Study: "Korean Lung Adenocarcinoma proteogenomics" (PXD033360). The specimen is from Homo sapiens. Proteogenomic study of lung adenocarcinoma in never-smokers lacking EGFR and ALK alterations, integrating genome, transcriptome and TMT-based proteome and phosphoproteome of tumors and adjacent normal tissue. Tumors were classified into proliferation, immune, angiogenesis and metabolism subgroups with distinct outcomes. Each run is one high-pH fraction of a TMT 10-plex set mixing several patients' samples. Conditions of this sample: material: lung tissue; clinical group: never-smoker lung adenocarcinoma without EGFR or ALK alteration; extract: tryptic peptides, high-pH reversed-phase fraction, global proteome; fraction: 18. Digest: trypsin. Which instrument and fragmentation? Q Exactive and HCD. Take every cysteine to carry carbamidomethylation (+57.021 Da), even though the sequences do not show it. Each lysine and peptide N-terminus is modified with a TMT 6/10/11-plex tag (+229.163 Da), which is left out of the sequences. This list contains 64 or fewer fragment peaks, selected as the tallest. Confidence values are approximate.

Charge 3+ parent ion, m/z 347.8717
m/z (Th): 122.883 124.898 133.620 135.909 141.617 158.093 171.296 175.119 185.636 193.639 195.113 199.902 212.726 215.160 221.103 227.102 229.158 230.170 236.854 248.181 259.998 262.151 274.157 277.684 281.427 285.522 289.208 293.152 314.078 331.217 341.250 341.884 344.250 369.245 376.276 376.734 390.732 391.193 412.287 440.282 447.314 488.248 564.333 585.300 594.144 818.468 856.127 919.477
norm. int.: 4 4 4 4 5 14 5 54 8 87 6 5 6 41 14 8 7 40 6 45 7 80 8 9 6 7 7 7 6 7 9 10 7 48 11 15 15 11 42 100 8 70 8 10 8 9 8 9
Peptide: RAPPESR (0.99)
Share of listed intensity explained: 57%
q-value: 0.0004
From protein: Thiosulfate sulfurtransferase (TST, Q16762)
Location: 282-288
Stretches of unproven order: none
Peaks accounted for: 440.282 b_2-NH3 | 193.639 b_1 2+ | 262.151 y_2 | 488.248 y_4 | 175.119 y_1 | 230.170 intact tag | 390.732 b_5 2+ | 158.093 y_1-NH3 | 391.193 y_3 | 585.300 y_5 | 277.684 b_3 2+ | 227.102 internal-PE | 293.152 y_5 2+ | 229.158 b_2 2+ | 195.113 internal-PP